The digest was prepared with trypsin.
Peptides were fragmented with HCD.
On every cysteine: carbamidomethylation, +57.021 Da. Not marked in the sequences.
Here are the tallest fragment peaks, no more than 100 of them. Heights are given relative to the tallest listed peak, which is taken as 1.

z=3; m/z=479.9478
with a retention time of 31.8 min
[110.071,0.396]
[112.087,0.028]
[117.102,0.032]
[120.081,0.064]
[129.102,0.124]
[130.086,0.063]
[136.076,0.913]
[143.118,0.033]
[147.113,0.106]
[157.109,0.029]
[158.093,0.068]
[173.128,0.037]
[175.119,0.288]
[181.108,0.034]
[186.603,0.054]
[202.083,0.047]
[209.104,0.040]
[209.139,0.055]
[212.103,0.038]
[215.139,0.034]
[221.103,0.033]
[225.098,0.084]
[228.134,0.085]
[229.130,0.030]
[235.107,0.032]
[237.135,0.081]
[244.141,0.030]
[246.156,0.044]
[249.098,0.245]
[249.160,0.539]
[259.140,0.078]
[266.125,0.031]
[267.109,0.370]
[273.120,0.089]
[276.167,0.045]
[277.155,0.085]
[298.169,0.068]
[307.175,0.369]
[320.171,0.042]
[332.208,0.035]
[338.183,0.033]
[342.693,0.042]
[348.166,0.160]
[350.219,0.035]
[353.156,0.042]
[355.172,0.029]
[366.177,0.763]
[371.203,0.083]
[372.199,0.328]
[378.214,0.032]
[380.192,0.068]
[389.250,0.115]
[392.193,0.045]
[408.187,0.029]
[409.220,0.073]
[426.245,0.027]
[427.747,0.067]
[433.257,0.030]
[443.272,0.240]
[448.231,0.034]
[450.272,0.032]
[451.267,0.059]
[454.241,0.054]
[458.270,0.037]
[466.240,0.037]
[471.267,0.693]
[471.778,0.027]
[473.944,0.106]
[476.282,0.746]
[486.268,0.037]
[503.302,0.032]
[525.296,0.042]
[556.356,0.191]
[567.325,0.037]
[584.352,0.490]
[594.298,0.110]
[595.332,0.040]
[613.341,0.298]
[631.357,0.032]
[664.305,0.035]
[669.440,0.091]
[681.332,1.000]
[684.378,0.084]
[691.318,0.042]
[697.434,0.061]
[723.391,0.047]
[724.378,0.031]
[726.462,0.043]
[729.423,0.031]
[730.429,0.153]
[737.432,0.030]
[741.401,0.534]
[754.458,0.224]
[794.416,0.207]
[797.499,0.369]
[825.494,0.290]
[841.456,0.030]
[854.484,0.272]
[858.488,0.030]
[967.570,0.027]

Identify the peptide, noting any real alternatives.
  RSQVILGAHSITR, 99%

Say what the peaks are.
mz,ion
110.071,immonium H
112.087,immonium R-NH3
157.109,y1-H2O
158.093,y1-NH3
175.119,y1
181.108,int. AH-CO
186.603,b3++
209.104,int. AH
215.139,int. IT
225.098,int. HS
228.134,int. QV
244.141,b2
259.140,y2-NH3
266.125,int. GAH
276.167,y2
298.169,y5-H2O++
307.175,y5++
320.171,int. HSI-H2O
338.183,int. HSI
342.693,y6++
353.156,int. GAHS
355.172,b3-NH3
371.203,y7++
372.199,b3
389.250,y3
409.220,int. AHSI
427.747,y8++
443.272,a4
454.241,b4-NH3
458.270,y4-H2O
471.267,b4
473.944,prec-H2O+++
476.282,y4
525.296,b10++
556.356,a5
567.325,b5-NH3
584.352,b5
595.332,y5-H2O
613.341,y5
669.440,a6
684.378,y6
697.434,b6
723.391,y7-H2O
724.378,y7-NH3
726.462,a7
737.432,b7-NH3
741.401,y7
754.458,b7
797.499,a8
825.494,b8
854.484,y8
967.570,y9

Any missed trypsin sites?
n = 1; after R1.

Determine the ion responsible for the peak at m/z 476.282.
Ion: y4. m/z: 476.282. Corresponds to the last 4 residues (SITR), charge 1+.

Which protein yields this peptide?
Granzyme A (GZMA, P12544), residues 75 to 87.

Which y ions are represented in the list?
y1, y2, y3, y4, y5, y6, y7, y8 and y9.